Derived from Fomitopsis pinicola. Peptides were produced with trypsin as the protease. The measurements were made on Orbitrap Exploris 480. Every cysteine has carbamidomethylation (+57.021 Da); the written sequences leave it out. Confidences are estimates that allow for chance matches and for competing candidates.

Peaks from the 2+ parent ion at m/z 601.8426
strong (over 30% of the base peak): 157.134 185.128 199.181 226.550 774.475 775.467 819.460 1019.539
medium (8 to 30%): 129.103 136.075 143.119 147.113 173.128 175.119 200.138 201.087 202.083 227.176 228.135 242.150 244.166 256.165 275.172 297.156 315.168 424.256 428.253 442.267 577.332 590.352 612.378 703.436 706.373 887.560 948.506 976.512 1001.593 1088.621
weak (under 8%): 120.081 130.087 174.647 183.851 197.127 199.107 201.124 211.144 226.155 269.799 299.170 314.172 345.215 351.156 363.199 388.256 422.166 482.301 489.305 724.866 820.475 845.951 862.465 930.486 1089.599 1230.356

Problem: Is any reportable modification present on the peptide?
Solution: No.

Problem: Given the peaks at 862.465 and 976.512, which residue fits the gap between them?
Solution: The gap amounts to 114.047; the matching residue is asparagine (N) at residue mass 114.043.

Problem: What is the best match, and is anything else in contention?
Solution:
#1 LLNSYGIPTPK	0.99

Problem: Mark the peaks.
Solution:
ion	m/z
a2	199.181
internal LNS	315.168
y4	442.267
y2	244.166
y9	976.512
y1-H2O	129.103
b2	227.176
y4-H2O	424.256
imm(Y)	136.075
y1	147.113
y6	612.378
internal LNS-H2O	297.156
b4	428.253
y8	862.465
y1-NH3	130.087
internal NSYG	422.166
y3	345.215
y10	1089.599
y2-H2O	226.155
Further peaks fit a co-eluting peptide: ALAELETLSTR/2 at m/z 602.33, with y1 175.119, b2 185.128, b3 256.165, y3 363.199, y5 577.332, y6 706.373, y7 819.460, y8 948.506, y9 1019.539